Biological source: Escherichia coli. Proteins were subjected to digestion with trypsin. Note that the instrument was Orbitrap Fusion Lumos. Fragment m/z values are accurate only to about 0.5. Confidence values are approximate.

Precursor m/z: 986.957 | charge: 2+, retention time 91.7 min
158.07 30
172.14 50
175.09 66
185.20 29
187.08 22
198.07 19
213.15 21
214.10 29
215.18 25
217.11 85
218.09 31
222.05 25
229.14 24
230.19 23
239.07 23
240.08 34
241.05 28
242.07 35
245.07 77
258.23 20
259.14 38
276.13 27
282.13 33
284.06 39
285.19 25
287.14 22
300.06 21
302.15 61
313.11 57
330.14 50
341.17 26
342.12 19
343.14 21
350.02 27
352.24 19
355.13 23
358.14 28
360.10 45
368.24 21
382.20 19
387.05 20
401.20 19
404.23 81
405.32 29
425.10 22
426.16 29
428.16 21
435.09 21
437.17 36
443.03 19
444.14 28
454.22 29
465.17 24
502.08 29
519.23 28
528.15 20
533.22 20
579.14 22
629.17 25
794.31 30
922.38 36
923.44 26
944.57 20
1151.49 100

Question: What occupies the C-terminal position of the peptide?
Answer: That is arginine (R).

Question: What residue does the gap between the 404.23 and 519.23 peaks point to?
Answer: A gap of 115.00 fits aspartate (D), residue mass 115.03.

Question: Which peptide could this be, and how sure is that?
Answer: MLDEGYITQQQFDQTR
Probability correct: 0.99
Alternatives: none in contention

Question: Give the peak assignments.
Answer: 175.09: y(1) | 276.13: y(2) | 404.23: y(3) | 519.23: y(4) | 794.31: y(6) | 922.38: y(7) | 1151.49: y(9) | 245.07: b(2) | 360.10: b(3) | 158.07: y(1)-NH3 | 259.14: y(2)-NH3 | 528.15: b(5)-H2O | 217.11: a(2) | 405.32: y(3) 13C

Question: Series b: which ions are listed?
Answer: b2 and b3.

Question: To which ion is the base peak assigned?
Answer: The identity of the m/z 1151.49 peak is y(9): the last 9 residues (TQQQFDQTR), charge 1+.

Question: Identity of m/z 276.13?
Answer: You are looking at y(2) at m/z 276.13, which corresponds to the last 2 residues (TR), charge 1+.